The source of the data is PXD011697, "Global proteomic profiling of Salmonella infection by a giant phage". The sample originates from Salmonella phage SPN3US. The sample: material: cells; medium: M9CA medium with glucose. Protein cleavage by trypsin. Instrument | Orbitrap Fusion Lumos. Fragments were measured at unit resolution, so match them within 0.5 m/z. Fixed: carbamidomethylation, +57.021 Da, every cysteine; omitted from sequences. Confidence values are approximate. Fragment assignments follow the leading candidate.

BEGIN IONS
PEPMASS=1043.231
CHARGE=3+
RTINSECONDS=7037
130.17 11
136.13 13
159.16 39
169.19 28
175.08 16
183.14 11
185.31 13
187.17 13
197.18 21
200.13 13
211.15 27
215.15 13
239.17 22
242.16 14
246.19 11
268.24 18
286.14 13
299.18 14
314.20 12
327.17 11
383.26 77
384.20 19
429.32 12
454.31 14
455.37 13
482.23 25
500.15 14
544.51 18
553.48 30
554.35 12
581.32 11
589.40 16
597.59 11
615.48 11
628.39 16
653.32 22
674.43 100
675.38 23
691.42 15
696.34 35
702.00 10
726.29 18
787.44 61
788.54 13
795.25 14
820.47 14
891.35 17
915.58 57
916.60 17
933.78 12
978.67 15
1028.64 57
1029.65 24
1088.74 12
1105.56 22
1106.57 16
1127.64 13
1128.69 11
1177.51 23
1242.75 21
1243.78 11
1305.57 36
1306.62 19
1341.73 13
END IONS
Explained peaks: y1+ (175.08) | y2+ (246.19) | y6+ (674.43) | y7+ (787.44) | y8+ (915.58) | y9+ (1028.64) | y10+ (1127.64) | y11+ (1242.75) | y12+ (1341.73) | b2+ (239.17) | b6+ (691.42) | b7+ (820.47) | b8+ (891.35) | b11+ (1177.51) | b11++ (589.40) | b12+ (1305.57) | b12++ (653.32) | b13++ (702.00) | a2+ (211.15) | y6+ isotope (675.38) | y7+ isotope (788.54) | y8+ isotope (916.60) | y9+ isotope (1029.65) | y10+ isotope (1128.69) | y11+ isotope (1243.78) | b12+ isotope (1306.62)
Candidates, best first: {"(+26.02)-VITDVHEASQAQPVADVVDVIQLPAFLAR": "leaning, 75%"}
Observed mass: 3126.671 Da